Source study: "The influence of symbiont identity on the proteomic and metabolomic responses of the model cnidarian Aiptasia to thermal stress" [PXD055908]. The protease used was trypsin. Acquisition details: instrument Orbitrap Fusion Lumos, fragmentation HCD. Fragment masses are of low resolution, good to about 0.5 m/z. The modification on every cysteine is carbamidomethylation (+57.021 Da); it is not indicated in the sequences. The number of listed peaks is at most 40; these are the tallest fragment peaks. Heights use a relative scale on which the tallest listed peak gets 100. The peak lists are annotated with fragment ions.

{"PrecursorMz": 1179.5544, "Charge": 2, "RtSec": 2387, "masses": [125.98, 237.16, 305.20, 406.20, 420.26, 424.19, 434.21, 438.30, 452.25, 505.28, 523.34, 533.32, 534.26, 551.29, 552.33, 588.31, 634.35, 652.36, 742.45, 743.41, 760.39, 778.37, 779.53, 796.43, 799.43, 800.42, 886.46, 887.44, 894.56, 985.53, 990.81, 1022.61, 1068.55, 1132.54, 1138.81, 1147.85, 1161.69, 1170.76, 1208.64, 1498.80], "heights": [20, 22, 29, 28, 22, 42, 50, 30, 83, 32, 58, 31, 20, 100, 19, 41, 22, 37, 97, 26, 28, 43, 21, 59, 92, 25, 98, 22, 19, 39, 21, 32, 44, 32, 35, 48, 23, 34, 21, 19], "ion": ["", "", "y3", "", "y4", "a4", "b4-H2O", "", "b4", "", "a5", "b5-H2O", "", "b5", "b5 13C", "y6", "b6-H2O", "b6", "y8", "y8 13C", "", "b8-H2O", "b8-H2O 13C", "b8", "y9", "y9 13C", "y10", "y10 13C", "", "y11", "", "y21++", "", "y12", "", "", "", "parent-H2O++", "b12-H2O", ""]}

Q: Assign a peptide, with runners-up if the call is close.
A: EGQHVTGSPFSVM(+15.99)VSGPGPADASK
Confidence: confident